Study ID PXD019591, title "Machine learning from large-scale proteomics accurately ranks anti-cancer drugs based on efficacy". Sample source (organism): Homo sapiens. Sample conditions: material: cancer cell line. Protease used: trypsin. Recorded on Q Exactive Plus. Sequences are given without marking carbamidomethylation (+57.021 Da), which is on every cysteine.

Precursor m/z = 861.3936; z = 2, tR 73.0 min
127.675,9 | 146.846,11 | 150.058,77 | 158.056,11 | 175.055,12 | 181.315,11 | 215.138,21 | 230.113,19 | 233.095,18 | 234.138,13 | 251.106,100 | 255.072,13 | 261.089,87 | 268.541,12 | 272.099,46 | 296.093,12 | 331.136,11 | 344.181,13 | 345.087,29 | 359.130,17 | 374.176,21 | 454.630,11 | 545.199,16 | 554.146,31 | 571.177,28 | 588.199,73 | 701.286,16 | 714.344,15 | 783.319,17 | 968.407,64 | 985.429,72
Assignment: [Carbamyl]-NNSNDIVNAIMELTM
P(correct): 0.80
Other possibilities: another sequence or form (0.20)
Observed mass: 1720.773 Da
Ion assignments: 150.058 -> y1 +M; 251.106 -> y2 +T; 158.056 -> b1 +[Carbamyl]-N; 272.099 -> b2 +N; 359.130 -> b3 +S; 588.199 -> b5 +ND; 701.286 -> b6 +I; 985.429 -> b9 +VNA; 233.095 -> y2-H2O; 255.072 -> b2-NH3; 571.177 -> b5-NH3; 783.319 -> b7-NH3; 968.407 -> b9-NH3; 331.136 -> a3; 215.138 -> internal LT; 261.089 -> internal ME; 344.181 -> internal ELT; 374.176 -> internal IME